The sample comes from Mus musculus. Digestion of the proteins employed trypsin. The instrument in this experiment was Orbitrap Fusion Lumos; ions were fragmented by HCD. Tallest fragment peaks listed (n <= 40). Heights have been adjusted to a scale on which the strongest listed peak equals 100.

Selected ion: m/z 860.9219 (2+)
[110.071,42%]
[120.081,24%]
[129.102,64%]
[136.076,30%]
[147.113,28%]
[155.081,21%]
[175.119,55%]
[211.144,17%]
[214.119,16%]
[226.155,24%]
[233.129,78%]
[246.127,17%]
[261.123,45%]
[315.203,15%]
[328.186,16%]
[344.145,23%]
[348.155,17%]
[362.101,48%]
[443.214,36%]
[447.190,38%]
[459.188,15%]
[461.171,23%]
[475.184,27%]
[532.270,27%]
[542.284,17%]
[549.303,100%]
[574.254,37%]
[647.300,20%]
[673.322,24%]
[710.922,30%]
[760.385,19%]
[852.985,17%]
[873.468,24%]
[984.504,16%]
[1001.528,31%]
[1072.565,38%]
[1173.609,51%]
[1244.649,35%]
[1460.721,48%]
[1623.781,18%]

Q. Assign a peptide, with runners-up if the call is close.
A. PYSEATAQLIDEEVR, probability 99%

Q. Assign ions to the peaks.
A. imm Y 136.08, y1 175.12, a2 233.13, b2 261.12, b3 348.16, b4-H2O 459.19, y4 532.27, y5 647.30, y6 760.39, y7 873.47, y8-NH3 984.50, y8 1001.53, y9 1072.57, y10 1173.61, y11 1244.65, y13 1460.72, y14 1623.78

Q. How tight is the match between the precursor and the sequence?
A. The deviation from the calculated m/z of 860.9230 is -1.3 ppm.

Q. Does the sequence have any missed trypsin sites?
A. Zero missed sites.